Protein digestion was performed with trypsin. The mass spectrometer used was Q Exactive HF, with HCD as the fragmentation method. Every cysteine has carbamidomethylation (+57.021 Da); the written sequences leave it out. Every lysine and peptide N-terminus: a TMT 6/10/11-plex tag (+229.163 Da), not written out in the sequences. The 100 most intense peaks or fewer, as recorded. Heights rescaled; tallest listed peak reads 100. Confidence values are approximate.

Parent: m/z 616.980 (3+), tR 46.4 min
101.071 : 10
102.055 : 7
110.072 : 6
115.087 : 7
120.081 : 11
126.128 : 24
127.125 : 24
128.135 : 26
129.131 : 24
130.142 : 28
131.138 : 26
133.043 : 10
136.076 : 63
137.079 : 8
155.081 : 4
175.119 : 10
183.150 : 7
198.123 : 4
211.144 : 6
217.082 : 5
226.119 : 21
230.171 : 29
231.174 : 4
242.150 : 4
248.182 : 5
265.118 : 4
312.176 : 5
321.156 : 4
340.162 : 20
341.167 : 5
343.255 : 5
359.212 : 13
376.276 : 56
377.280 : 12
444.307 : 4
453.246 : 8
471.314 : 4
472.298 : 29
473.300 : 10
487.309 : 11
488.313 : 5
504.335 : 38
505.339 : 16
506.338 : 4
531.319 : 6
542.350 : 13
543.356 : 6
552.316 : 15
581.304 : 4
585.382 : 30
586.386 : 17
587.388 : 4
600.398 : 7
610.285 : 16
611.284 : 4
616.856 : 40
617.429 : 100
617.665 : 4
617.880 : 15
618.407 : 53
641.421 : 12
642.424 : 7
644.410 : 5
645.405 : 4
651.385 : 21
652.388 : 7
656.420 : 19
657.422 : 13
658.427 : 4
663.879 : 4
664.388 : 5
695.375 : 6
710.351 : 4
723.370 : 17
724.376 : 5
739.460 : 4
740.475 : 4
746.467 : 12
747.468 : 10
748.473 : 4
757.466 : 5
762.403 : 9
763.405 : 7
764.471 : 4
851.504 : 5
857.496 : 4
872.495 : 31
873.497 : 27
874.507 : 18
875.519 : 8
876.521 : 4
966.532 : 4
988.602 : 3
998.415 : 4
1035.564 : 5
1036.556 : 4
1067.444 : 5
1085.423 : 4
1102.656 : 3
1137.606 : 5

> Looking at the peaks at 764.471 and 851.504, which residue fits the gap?
The residue matching the gap of 87.033 is serine (S), residue mass 87.032.

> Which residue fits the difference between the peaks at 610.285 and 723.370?
The gap amounts to 113.085; the matching residue is leucine or isoleucine (L/I) at residue mass 113.084.

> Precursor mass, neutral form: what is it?
M = (m/z − 1.00728) × 3 = 1847.918 Da.

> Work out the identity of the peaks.
126.13 (tag reporter) | 127.13 (tag reporter) | 128.14 (tag reporter) | 129.13 (tag reporter) | 130.14 (tag reporter) | 131.14 (tag reporter) | 133.04 (immonium C(cam)) | 136.08 (immonium Y) | 137.08 (immonium Y isotope) | 175.12 (y(1)+) | 230.17 (whole tag) | 231.17 (whole tag isotope) | 321.16 (y(2)-NH3+) | 552.32 (y(4)+) | 610.29 (b(3)+) | 611.28 (b(3)+ isotope) | 651.39 (y(5)+) | 652.39 (y(5)+ isotope) | 695.38 (a(4)+) | 723.37 (b(4)+) | 724.38 (b(4)+ isotope) | 746.47 (y(6)-H2O+) | 747.47 (y(6)-H2O+ isotope) | 748.47 (y(6)-H2O+ 2nd isotope) | 764.47 (y(6)+) | 851.50 (y(7)+) | 966.53 (y(8)+) | 998.42 (b(6)+) | 1067.44 (b(7)-H2O+)

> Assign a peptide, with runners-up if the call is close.
YCGLCDSIVTIYR
Match confidence: 0.99

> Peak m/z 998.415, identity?
m/z 998.415: b(6)+, the first 6 residues (YCGLCD), charge 1+.

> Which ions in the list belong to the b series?
b3, b4 and b6.

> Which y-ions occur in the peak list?
y1, y4, y5, y6, y7 and y8.